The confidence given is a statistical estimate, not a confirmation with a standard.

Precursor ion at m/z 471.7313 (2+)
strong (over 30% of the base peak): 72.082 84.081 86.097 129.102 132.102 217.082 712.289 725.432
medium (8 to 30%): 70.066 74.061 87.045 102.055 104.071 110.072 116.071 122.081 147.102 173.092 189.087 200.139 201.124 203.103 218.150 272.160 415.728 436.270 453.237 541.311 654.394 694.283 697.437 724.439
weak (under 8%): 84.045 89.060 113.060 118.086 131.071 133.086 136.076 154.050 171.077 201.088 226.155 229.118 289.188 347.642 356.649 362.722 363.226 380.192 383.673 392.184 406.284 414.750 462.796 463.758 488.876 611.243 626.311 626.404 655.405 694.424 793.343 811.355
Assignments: 132.102 = y1 +L; 611.243 = b5; 712.289 = b6 +T; 356.649 = b6++; 811.355 = b7 +V; 694.283 = b6-H2O; 347.642 = b6-H2O++; 793.343 = b7-H2O; 74.061 = a1; 203.103 = a2; 72.082 = immonium V; 84.045 = immonium E-H2O; 86.097 = immonium L/I; 102.055 = immonium E; 110.072 = immonium H
Leading candidate: TEHENTVL
Confidence: fairly high
Mods: none
Molecular formula: C39H63N11O16
Theoretical neutral mass: 941.4454 Da
Matched intensity: 34%
Bonds covered: 3 of 7
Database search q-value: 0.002
Protein: Outer dense fiber protein 2 (ODF2, Q5BJF6)
Organism: Homo sapiens
Precursor neutral mass: 941.448 Da
Residues the ladder does not order: T1-N5

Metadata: The sample analysed here came from Homo sapiens. Experimental condition: strain: HMy2.C1R transfected with HLA-B*40:02; material: B lymphoblastoid cells; extract: HLA class I-bound peptides (W6/32 immunoaffinity, acid elution). A protease was not used on the sample before the peptides were measured. Tandem mass spectra were obtained on Q Exactive by means of HCD fragmentation.